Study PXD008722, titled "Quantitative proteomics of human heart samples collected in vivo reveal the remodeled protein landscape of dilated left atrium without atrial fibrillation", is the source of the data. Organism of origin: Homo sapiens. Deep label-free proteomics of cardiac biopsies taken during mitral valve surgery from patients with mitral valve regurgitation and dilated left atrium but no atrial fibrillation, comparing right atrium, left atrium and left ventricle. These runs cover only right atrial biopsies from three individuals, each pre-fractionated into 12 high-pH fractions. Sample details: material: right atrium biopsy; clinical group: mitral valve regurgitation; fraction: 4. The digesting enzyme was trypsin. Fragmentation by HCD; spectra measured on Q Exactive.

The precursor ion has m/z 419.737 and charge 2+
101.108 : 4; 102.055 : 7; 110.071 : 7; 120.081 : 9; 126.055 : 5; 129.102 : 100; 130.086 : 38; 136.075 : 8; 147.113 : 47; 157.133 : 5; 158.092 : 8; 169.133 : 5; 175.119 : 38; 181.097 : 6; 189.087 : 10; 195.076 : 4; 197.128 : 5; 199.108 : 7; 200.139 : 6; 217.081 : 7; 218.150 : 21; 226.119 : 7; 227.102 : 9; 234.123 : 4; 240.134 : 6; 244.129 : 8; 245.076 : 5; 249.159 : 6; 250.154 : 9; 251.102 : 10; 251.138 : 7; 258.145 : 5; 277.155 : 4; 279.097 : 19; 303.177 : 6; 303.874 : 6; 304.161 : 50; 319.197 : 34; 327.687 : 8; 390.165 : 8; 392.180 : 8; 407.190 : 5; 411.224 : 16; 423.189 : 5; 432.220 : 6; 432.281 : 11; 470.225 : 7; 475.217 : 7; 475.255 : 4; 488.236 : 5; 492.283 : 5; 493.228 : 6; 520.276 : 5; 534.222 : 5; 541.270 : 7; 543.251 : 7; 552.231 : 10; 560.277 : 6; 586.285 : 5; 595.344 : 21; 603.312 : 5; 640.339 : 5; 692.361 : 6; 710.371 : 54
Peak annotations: 147.113 [y(1)], 218.150 [y(2)], 319.197 [y(3)], 432.281 [y(4)], 595.344 [y(5)], 710.371 [y(6)], 244.129 [b(2)], 407.190 [b(3)], 520.276 [b(4)], 692.361 [b(6)], 129.102 [y(1)-H2O], 130.086 [y(1)-NH3], 200.139 [y(2)-H2O], 226.119 [b(2)-H2O], 227.102 [b(2)-NH3], 390.165 [b(3)-NH3], 603.312 [b(5)-H2O], 101.108 [a(1)], 492.283 [a(4)], 411.224 [p-NH3^2], 392.180 [int(DYI)], 493.228 [int(DYIT)], 136.075 [immonium Y]
Top candidate: KDYITAK (prob. 0.95)
Mods: none | Chemical formula: C38H63N9O12 | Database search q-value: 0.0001 | From protein: Arf-GAP with SH3 domain, ANK repeat and PH domain-containing protein 2 (ASAP2, O43150) | Protein's organism: Homo sapiens